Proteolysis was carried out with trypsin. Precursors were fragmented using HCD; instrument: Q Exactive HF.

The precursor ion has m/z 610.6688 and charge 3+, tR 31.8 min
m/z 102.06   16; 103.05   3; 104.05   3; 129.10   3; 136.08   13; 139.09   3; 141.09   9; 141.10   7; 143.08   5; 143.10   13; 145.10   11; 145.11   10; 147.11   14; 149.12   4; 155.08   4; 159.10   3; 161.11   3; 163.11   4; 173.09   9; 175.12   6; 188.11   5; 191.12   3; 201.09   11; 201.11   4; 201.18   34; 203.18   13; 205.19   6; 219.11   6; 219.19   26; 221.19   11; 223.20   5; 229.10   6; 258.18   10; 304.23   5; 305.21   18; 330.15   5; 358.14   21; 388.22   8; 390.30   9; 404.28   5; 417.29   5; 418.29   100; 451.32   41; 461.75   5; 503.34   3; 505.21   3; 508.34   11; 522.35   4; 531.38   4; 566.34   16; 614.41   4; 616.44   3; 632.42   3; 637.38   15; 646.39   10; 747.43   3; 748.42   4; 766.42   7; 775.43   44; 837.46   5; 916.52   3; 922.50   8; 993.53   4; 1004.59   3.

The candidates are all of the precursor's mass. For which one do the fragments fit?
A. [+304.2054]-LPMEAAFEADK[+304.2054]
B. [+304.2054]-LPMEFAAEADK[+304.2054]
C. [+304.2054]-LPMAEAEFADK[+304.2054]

Best fit: B

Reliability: 99%
Interpreted peaks:
102.06	immonium E
104.05	immonium M
143.08	int AA
173.09	int AE-CO
191.12	int FA-CO
201.09	int AE
201.11	int PM-CO
219.11	int FA
229.10	int PM
305.21	cleaved tag
358.14	int PME
390.30	a1
418.29	b1
451.32	y1
505.21	int PMEF
566.34	y2
637.38	y3
646.39	b3
747.43	a4
748.42	y4-H2O
766.42	y4
775.43	b4
837.46	y5
922.50	b5
993.53	b6